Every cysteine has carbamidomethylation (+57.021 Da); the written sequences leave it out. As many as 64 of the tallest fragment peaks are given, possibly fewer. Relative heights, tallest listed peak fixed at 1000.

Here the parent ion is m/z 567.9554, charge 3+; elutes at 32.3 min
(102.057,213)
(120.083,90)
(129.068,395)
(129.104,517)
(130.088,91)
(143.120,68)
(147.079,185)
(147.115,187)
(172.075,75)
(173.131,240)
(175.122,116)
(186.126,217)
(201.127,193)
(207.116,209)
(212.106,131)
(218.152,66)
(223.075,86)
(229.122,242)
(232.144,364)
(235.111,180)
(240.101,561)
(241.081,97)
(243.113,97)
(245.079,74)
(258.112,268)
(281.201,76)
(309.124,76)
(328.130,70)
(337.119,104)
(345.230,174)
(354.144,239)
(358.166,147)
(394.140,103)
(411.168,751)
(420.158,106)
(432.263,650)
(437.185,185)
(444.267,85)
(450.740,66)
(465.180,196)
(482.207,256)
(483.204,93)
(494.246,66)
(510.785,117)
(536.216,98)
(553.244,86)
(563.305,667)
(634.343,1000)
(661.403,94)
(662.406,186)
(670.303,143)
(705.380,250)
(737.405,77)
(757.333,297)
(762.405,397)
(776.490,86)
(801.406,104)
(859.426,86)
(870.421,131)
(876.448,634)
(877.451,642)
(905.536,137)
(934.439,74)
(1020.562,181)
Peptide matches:
* GKLSEGM[Oxidation]ILSGEHDGR - 0.90
Mods: oxidation on M7
Chemical formula: C69H116N22O26S
Explained intensity: 11%
Bonds covered: 6 of 15
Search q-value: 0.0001
Residues the ladder does not order: G1-K2, L3-I8, G11-D14
Peak labels: {"175.122": "y1", "232.144": "y2", "670.303": "y6", "757.333": "y7", "870.421": "y8", "186.126": "b2", "281.201": "b3-18", "102.057": "E immonium"}
Looks chimeric with: EQNGAAMSLGR, charge 2, m/z 567.28; its peaks: b2 258.112, y3 345.230, y4 432.263, y5 563.305, y6 634.343, y7 705.380, y8 762.405, y9 876.448

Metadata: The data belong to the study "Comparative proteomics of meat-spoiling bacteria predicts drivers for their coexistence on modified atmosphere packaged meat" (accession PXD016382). Experimental condition: material: bacterial cells; medium: meat simulation medium; time: exponential growth phase. Enzymatic digestion was performed using trypsin. The instrument was Q Exactive HF-X, and the fragmentation method was HCD.